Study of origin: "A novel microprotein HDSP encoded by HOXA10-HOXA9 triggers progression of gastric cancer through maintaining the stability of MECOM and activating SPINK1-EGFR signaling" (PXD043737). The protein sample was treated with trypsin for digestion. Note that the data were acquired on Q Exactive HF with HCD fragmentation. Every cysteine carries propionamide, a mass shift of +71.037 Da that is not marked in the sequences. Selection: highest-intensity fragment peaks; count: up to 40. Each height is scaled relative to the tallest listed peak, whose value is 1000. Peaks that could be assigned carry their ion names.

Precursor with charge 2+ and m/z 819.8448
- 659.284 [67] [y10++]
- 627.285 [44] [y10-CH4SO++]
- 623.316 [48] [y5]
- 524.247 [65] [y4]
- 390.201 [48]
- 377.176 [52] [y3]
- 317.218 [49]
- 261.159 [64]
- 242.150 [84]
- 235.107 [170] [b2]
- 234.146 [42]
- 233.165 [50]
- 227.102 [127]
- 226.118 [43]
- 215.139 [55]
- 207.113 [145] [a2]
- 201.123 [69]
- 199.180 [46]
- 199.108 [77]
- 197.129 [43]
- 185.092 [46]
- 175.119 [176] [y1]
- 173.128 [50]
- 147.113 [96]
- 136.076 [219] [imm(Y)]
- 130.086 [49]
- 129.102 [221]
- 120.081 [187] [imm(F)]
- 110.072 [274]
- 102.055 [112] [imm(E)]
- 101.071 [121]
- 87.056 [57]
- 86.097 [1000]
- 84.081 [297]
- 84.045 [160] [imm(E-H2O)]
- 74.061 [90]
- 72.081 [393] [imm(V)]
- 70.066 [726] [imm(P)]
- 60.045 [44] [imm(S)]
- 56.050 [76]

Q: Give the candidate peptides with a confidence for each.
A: YASPEM(+15.99)CFVFSDR
Confidence: 99%

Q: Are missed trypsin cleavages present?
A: No missed sites.